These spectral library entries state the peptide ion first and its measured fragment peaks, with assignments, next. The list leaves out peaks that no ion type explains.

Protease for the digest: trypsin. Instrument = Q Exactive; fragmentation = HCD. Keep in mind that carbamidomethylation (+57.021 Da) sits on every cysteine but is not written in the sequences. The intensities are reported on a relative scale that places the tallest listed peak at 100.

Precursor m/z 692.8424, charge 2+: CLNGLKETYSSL
132.102 / 35 (y1)
133.043 / 23 (a1)
136.076 / 45 (imm(Y))
147.076 / 7 (SS-CO internal)
175.072 / 22 (SS internal)
201.123 / 11 (y2-H2O)
219.133 / 41 (y2)
246.127 / 100 (a2)
274.121 / 25 (b2)
285.156 / 6 (LNG internal)
388.162 / 7 (b3)
428.162 / 8 (b4-NH3)
445.186 / 8 (b4)
898.435 / 9 (b8-H2O)
916.451 / 16 (b8)
1062.501 / 7 (b9-NH3)
1079.511 / 7 (b9)
1111.566 / 12 (y10)
1148.551 / 6 (b10-H2O)
Estimated confidence: 99%